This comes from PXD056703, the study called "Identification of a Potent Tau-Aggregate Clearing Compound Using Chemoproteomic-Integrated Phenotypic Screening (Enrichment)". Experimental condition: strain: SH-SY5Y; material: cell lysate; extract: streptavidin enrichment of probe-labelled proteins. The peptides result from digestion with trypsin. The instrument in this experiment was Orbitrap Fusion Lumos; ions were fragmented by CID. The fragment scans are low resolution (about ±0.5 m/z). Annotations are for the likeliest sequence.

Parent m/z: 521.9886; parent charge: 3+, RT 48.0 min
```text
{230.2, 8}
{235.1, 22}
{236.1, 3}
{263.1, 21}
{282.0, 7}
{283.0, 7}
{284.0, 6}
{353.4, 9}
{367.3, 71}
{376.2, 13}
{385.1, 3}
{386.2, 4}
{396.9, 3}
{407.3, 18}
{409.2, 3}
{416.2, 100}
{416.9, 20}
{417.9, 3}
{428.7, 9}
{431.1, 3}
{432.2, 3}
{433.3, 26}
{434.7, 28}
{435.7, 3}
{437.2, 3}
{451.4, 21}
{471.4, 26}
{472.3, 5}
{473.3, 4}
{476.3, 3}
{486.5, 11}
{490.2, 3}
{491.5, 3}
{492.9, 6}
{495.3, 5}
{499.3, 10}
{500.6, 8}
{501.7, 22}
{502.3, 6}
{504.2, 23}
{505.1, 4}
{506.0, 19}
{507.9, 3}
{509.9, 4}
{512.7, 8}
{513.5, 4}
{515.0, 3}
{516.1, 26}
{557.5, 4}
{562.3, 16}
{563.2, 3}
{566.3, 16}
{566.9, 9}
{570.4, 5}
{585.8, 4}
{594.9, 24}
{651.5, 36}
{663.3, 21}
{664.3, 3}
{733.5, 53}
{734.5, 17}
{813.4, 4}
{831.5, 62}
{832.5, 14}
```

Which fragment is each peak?
a2	235.1
b2	263.1
b4(2+)	367.3
b3 or y1	376.2
y6(2+) or b5(2+)	416.2
y2	433.3
y8(3+)	434.7
b6(2+)	451.4
b7(2+)	501.7
parent-H2O(3+)	516.1
y3	562.3
y3+i	563.2
b8(2+)	566.3
y7(2+) or b9(2+)	594.9
y8(2+)	651.5
y4	663.3
y4+i	664.3
b4	733.5
y6	831.5
y6+i	832.5

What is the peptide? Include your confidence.
YVLK[TMT6plex]PATEGK[TMT6plex]
ID confidence: very high, 99%

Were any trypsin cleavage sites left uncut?
None present.

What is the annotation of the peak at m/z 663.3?
It is y4 at m/z 663.3: the last 4 residues (TEGK), charge 1+.

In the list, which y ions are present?
y2, y3, y4, y6 and y8.

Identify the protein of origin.
ATPase family AAA domain-containing protein 3A (ATAD3A, Q9NVI7), residues 492 to 501; it is shared, with other genes numbering 1.